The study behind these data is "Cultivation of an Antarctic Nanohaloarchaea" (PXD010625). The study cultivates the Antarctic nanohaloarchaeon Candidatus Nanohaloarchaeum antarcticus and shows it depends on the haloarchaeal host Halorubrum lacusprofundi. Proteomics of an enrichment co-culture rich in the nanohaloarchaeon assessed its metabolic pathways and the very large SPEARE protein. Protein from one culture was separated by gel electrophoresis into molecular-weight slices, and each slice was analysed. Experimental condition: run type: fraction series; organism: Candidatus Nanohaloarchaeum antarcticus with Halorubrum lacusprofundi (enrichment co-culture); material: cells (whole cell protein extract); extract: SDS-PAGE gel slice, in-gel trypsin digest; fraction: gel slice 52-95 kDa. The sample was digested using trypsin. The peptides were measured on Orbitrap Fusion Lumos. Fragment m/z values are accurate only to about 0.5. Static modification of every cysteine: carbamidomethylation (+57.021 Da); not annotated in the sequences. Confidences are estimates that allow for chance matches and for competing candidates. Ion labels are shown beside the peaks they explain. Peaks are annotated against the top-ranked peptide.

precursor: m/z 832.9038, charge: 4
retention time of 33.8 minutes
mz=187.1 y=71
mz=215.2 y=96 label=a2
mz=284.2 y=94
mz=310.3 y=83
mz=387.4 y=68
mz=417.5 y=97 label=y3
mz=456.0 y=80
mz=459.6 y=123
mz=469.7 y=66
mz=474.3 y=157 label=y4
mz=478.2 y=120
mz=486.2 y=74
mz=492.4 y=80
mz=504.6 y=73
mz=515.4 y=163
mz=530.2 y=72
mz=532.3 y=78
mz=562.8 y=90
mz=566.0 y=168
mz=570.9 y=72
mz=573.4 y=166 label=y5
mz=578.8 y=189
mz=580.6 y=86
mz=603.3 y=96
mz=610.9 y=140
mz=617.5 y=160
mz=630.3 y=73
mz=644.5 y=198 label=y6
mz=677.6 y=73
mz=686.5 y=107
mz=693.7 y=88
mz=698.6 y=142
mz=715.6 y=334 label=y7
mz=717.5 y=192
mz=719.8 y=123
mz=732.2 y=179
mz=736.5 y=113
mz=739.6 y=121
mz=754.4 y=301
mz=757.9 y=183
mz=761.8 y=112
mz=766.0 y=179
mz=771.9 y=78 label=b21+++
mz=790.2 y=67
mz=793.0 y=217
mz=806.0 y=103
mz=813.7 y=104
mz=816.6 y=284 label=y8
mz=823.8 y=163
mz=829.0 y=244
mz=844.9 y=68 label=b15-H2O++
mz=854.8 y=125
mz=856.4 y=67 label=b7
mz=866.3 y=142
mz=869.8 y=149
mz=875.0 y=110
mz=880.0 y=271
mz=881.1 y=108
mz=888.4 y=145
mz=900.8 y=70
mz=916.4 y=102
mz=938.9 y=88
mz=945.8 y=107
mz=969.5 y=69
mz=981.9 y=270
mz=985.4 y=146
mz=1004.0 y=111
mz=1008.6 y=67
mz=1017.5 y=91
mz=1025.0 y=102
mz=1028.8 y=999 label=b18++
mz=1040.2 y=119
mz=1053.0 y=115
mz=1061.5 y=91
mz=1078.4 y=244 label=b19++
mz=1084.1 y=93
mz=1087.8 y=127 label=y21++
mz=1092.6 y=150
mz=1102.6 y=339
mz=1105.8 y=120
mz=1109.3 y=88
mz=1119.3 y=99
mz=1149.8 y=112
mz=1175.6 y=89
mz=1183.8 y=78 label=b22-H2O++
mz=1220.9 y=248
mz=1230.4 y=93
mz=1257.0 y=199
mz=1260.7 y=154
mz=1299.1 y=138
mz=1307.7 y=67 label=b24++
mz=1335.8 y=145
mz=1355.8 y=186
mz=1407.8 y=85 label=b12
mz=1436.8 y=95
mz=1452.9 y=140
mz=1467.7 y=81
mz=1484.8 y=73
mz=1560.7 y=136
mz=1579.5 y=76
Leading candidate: IENVDREVVTHDDPSSFDVASAETAAVGELR [99%]
Mods: none; Theoretical neutral mass: 3327.5855 Da; Precursor error: +0.2 ppm; Bond coverage: 12 of 30; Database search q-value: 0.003; Measured neutral mass: 3327.586 Da; Order not fixed by the main ion series: I1-E7, V8-T10, H11-D12, D13-D18, A20-S21, A22-E23, E29-R31